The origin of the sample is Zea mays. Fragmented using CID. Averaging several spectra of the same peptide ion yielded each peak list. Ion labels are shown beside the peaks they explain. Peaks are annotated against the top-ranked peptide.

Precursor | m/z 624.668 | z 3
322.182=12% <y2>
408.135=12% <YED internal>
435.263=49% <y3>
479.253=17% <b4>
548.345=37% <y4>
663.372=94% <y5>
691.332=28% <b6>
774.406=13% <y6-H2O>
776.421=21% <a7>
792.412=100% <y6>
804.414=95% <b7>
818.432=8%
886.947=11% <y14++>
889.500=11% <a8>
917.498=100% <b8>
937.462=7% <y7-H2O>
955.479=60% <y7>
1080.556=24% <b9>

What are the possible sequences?
VIEHPDILYEDIIFR (prob. 99%)

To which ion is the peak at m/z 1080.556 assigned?
The identity of the m/z 1080.556 peak is b9: the first 9 residues (VIEHPDILY), charge 1+.

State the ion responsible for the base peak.
m/z 917.498, ion b8, the first 8 residues (VIEHPDIL), charge 1+.

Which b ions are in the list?
b4, b6, b7, b8 and b9.